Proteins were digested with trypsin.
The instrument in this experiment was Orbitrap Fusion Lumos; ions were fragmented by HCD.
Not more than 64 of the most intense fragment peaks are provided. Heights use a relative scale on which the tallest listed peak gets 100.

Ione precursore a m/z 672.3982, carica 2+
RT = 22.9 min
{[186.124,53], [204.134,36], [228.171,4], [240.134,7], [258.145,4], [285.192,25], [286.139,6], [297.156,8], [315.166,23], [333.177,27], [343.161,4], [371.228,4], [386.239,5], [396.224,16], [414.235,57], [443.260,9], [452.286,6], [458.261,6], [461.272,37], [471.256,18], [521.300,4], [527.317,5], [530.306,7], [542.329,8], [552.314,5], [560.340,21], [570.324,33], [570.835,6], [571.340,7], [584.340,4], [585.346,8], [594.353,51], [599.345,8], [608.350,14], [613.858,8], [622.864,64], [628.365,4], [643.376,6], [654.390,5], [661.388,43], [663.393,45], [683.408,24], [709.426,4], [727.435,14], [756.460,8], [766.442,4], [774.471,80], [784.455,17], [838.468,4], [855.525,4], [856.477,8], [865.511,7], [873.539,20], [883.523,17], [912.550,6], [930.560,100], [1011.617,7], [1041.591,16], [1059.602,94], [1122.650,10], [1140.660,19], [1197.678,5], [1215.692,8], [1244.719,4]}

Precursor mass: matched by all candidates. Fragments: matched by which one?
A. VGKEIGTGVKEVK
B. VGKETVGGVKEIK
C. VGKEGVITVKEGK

Option C. Matched b and y ions by option: 12 for A, 10 for B and 25 for C.

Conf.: 99%
Interpreted peaks: 186.124 (y2-H2O); 204.134 (y2); 228.171 (internal-VK); 240.134 (internal-KE-H2O); 258.145 (internal-KE); 285.192 (b3); 286.139 (internal-EGV); 315.166 (y3-H2O); 333.177 (y3); 371.228 (internal-GVIT); 386.239 (a4); 396.224 (b4-H2O); 414.235 (b4); 443.260 (y4-H2O); 458.261 (internal-TVKE); 461.272 (y4); 471.256 (b5); 521.300 (y10-H2O 2+); 530.306 (y10 2+); 542.329 (y5-H2O); 552.314 (b6-H2O); 560.340 (y5); 570.324 (b6); 570.835 (b11 2+); 571.340 (b11 2+ isotope); 585.346 (y11-H2O 2+); 594.353 (y11 2+); 599.345 (b12 2+); 613.858 (y12-H2O 2+); 622.864 (y12 2+); 643.376 (y6-H2O); 661.388 (y6); 663.393 (parent-H2O 2+); 683.408 (b7); 756.460 (y7-H2O); 766.442 (b8-H2O); 774.471 (y7); 784.455 (b8); 855.525 (y8-H2O); 865.511 (b9-H2O); 873.539 (y8); 883.523 (b9); 912.550 (y9-H2O); 930.560 (y9); 1011.617 (b10); 1041.591 (y10-H2O); 1059.602 (y10); 1122.650 (b11-H2O); 1140.660 (b11); 1197.678 (b12); 1244.719 (y12)